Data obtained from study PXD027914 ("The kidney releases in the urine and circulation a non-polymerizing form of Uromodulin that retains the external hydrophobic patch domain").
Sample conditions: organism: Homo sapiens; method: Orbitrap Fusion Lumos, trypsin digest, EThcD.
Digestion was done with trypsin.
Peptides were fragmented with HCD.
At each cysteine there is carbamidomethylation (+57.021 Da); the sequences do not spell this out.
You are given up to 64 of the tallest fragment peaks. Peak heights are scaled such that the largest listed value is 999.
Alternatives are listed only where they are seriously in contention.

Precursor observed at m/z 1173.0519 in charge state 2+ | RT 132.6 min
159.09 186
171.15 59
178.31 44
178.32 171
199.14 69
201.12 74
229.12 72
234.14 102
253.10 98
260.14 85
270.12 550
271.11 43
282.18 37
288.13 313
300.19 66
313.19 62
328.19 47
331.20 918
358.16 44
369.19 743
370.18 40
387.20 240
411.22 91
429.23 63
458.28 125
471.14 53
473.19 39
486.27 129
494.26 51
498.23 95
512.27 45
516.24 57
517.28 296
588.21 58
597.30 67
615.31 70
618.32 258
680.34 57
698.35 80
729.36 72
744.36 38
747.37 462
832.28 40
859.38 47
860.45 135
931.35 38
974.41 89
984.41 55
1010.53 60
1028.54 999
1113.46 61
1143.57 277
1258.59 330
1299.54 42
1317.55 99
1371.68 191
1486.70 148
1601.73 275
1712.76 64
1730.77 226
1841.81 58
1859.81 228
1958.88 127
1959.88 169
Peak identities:
* 159.09 = imm(W)
* 171.15 = int. VV-CO
* 199.14 = int. VV
* 201.12 = int. TV
* 229.12 = int. VE
* 234.14 = y2+
* 260.14 = a2+
* 270.12 = b2-H2O+
* 282.18 = int. PAI
* 288.13 = b2+
* 300.19 = int. TVV
* 313.19 = y3-H2O+
* 328.19 = int. VVE
* 331.20 = y3+
* 358.16 = int. VEE
* 369.19 = b3-H2O+
* 387.20 = b3+
* 411.22 = int. PAIE
* 429.23 = int. TVVE
* 458.28 = a4+
* 473.19 = int. VEED
* 486.27 = b4+
* 512.27 = int. PAIET
* 517.28 = y4+
* 597.30 = b5-H2O+
* 615.31 = b5+
* 618.32 = y5+
* 698.35 = int. PAIETW
* 729.36 = y6-H2O+
* 744.36 = b6+
* 747.37 = y6+
* 859.38 = b7+
* 860.45 = y7+
* 974.41 = b8+
* 1010.53 = y9-H2O+
* 1028.54 = y9+
* 1143.57 = y10+
* 1258.59 = y11+
* 1299.54 = b11-H2O+
* 1317.55 = b11+
* 1371.68 = y12+
* 1486.70 = y13+
* 1601.73 = y14+
* 1712.76 = y15-H2O+
* 1730.77 = y15+
* 1841.81 = y16-H2O+
* 1859.81 = y16+
* 1958.88 = y17+
* 1959.88 = y17+ iso1
Top candidate: WTVVEEDDLDDPAIETWPSK
Probability: 90%
Molecular formula: C105H153N23O38
Calculated monoisotopic mass: 2344.0747 Da
Precursor mass error: +6.2 ppm
Explained intensity: 90%
Backbone bonds with an ion: 16 of 19
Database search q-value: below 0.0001
Neutral mass: 2344.089 Da
Residues whose order the peaks leave open: W1-T2, P12-A13, S19-K20